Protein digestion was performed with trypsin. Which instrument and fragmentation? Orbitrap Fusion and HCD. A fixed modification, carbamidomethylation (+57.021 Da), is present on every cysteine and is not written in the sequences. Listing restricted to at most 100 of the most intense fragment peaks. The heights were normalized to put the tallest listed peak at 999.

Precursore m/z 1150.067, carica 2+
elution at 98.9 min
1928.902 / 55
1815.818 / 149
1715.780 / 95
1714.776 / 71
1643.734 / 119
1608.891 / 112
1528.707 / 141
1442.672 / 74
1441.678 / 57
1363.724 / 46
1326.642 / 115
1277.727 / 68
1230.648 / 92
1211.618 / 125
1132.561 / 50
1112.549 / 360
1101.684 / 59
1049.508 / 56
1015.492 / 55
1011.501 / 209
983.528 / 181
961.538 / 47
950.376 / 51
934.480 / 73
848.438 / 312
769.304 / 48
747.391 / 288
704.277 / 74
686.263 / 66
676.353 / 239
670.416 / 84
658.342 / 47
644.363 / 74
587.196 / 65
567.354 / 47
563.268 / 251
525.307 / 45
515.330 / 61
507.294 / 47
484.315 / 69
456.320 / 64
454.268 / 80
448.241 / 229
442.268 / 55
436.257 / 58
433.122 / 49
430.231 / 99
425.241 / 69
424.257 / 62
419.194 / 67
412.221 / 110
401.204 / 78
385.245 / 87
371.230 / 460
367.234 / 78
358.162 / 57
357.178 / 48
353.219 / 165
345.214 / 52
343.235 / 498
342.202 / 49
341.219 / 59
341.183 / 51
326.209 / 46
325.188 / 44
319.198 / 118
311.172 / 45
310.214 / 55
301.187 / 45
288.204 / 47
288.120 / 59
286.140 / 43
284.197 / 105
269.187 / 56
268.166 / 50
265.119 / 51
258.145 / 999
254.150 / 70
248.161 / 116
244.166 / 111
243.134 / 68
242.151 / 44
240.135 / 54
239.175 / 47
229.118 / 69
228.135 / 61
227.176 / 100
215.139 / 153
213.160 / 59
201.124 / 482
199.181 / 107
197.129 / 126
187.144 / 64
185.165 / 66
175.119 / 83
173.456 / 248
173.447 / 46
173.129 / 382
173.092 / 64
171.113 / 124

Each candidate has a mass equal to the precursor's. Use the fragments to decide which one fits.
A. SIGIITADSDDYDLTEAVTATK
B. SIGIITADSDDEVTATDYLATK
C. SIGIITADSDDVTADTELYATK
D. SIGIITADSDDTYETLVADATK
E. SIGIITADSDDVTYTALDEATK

The answer is E. b and y ions matched in the spectrum: 14 for A, 14 for B, 16 for C, 14 for D and 21 for E.

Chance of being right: 0.99
Peak assignments: 171.113 [int IG], 173.092 [int TA], 173.129 [a2+], 187.144 [int IT-CO], 197.129 [int IT-H2O], 199.181 [int II-CO], 201.124 [b2+], 215.139 [int IT], 227.176 [int II], 229.118 [int LD], 240.135 [b3-H2O+], 248.161 [y2+], 258.145 [b3+], 265.119 [int TY], 284.197 [int IGI], 288.120 [int TAD], 301.187 [y3-H2O+], 319.198 [y3+], 343.235 [a4+], 353.219 [b4-H2O+], 358.162 [int LDE], 371.230 [b4+], 385.245 [int GIIT], 401.204 [int ITAD], 430.231 [y4-H2O+], 433.122 [int DSDD], 448.241 [y4+], 456.320 [a5+], 484.315 [b5+], 563.268 [y5+], 567.354 [b6-H2O+], 658.342 [y6-H2O+], 676.353 [y6+], 747.391 [y7+], 848.438 [y8+], 1011.501 [y9+], 1112.549 [y10+], 1211.618 [y11+], 1326.642 [y12+], 1441.678 [y13+], 1442.672 [y13+ iso1], 1528.707 [y14+], 1643.734 [y15+], 1714.776 [y16+], 1715.780 [y16+ iso1], 1815.818 [y17+], 1928.902 [y18+]